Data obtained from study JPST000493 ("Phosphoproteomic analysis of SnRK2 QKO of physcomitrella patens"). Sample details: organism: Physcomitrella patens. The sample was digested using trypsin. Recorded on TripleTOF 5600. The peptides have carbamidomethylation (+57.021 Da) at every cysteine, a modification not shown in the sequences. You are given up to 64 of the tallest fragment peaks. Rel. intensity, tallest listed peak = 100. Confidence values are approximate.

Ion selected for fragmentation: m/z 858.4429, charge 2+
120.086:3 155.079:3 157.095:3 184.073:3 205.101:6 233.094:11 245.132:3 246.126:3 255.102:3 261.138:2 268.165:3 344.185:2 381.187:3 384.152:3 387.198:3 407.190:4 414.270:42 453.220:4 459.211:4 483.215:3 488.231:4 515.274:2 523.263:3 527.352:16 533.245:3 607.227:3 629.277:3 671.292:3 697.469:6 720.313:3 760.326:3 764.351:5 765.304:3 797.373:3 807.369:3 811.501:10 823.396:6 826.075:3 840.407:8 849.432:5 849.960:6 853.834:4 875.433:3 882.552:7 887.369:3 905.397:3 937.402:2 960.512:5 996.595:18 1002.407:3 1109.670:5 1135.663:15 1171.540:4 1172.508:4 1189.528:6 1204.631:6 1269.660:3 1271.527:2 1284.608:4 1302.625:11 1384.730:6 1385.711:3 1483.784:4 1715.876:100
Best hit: TMVDCLNANGILPGIK (uncertain); or TMVDCLNANGIIPGIK (uncertain)
Leucine and isoleucine cannot be told apart here.
Fragment assignments for the leading candidate: 205.101: a2+, 233.094: b2+, 268.165: LPG internal, 414.270: y4+, 527.352: y5+, 607.227: b5+, 697.469: y7+, 720.313: b6+, 811.501: y8+, 849.432: precursor-H2O++, 882.552: y9+, 887.369: b8-H2O+, 905.397: b8+, 996.595: y10+, 1002.407: b9-NH3+, 1109.670: y11+, 1171.540: b11-H2O+, 1172.508: b11-NH3+, 1189.528: b11+, 1284.608: b12-H2O+, 1302.625: b12+, 1384.730: y13+, 1483.784: y14+